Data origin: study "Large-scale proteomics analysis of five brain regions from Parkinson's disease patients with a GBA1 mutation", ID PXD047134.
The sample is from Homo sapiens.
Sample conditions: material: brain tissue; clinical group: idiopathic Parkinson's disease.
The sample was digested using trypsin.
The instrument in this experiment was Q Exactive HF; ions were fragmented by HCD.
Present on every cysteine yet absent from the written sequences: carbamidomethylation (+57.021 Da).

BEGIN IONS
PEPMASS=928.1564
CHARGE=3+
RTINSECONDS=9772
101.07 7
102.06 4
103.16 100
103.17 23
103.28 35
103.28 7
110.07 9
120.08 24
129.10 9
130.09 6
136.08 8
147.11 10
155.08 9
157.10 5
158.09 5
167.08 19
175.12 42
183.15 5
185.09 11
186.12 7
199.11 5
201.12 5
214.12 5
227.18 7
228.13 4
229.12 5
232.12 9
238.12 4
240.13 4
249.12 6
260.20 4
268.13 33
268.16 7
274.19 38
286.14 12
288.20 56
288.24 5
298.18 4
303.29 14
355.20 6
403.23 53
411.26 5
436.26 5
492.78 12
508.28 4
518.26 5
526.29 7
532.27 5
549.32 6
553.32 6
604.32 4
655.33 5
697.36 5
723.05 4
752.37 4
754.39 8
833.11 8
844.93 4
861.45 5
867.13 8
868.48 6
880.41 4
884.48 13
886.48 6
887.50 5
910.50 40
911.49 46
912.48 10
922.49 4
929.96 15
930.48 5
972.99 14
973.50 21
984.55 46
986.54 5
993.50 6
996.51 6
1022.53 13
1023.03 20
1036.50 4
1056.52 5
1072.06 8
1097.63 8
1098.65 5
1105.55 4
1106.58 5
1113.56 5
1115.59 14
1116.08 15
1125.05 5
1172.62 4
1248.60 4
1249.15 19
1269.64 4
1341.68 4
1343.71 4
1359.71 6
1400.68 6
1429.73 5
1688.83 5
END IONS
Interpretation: PSTPGLSVVSGISATSEDIPNKIEDLR
Assignment confidence: 99%
Modifications: none; Elemental formula: C119H200N32O44; Error: +2.8 ppm; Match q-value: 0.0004; From protein: GTPase-activating protein and VPS9 domain-containing protein 1 (GAPVD1, Q14C86)
Assigned peaks: E immonium (102.06), a2 (157.10), y1-NH3 (158.09), b2-H2O (167.08), y1 (175.12), b2 (185.09), b3-H2O (268.13), PGL internal (268.16), b3 (286.14), y2 (288.20), PGLS internal (355.20), y3 (403.23), y8 2+ (492.78), y4 (532.27), y9 2+ (549.32), y24 3+ (833.11), y7 (887.50), p-NH3 3+ (922.49), y18 2+ (972.99), y18 2+ isotope (973.50), y8 (984.55), y19 2+ (1022.53), y19 2+ isotope (1023.03), y20 2+ (1072.06), y9 (1097.63), y21-H2O 2+ (1106.58), y21 2+ (1115.59), y24 2+ (1249.15), y11 (1341.68)